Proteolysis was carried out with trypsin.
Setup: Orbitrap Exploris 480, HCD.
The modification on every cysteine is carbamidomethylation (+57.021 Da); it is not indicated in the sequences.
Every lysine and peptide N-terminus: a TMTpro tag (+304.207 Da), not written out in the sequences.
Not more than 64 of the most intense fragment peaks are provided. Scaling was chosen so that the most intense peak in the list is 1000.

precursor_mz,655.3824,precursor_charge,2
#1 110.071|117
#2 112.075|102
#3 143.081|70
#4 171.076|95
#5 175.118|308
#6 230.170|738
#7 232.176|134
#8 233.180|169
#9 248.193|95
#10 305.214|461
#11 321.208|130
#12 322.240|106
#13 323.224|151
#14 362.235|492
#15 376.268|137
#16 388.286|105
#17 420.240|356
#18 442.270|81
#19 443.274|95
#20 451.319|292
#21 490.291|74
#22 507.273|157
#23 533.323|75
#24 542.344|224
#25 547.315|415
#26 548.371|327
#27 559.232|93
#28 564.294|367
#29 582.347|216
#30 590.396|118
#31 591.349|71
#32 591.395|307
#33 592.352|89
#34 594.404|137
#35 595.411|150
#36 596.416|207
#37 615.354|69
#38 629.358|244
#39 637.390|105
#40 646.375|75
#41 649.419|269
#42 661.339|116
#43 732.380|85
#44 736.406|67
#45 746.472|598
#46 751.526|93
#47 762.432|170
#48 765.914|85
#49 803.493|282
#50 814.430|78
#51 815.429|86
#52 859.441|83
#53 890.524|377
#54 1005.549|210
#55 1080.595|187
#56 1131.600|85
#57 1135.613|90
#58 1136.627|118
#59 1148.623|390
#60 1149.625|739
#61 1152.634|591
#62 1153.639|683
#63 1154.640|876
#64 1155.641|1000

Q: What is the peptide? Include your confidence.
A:
1. DSGPPTK 0.98

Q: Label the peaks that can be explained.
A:
mz,ion
305.214,tag ion
420.240,b_1+
451.319,y_1+
507.273,b_2+
564.294,b_3+
646.375,p-H2O++
649.419,y_3+
746.472,y_4+
803.493,y_5+
859.441,b_6+
890.524,y_6+